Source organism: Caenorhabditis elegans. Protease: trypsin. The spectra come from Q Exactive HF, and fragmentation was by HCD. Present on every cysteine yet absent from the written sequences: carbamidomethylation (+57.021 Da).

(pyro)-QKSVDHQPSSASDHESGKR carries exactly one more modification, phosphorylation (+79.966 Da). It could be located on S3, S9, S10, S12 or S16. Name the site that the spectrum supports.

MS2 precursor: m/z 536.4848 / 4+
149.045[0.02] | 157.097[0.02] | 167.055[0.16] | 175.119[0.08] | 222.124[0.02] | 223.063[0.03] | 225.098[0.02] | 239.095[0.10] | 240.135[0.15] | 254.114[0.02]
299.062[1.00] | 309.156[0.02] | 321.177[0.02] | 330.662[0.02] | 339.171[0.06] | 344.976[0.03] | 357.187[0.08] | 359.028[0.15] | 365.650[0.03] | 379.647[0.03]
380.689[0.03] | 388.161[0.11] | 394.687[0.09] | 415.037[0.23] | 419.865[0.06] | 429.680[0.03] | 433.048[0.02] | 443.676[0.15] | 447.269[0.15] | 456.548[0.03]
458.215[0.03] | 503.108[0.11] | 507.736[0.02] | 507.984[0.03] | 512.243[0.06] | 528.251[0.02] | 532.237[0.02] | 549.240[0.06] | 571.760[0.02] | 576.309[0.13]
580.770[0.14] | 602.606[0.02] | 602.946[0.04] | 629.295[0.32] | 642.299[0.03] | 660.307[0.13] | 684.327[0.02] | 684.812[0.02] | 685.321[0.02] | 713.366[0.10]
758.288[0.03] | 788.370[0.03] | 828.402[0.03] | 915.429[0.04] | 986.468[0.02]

Agreement with b7++ at 443.676, y11++ at 580.770 and y12++ at 629.295 is found for S3 but not for S9. What is seen for b7++ at 443.676, y11++ at 580.770 and y12++ at 629.295 fits S3 and does not fit S10. S3 accounts for b7++ at 443.676, y11++ at 580.770 and y12++ at 629.295, which S12 cannot do. The modification is assigned to S3: (pyro)-QKS(ph)VDHQPSSASDHESGKR.

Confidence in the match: almost certain, 99%
Ions assigned: 175.119 -> y1, 447.269 -> y4, 576.309 -> y5, 713.366 -> y6, 357.187 -> y6++, 828.402 -> y7, 915.429 -> y8, 458.215 -> y8++, 986.468 -> y9, 580.770 -> y11++, 629.295 -> y12++, 419.865 -> y12+++, 240.135 -> b2, 758.288 -> b6, 379.647 -> b6++, 443.676 -> b7++, 528.251 -> y10-H2O++, 571.760 -> y11-H2O++, 684.812 -> y13-NH3++, 222.124 -> b2-H2O, 309.156 -> b3-H3PO4, 660.307 -> b6-H3PO4, 330.662 -> b6-H3PO4++, 788.370 -> b7-H3PO4, 394.687 -> b7-H3PO4++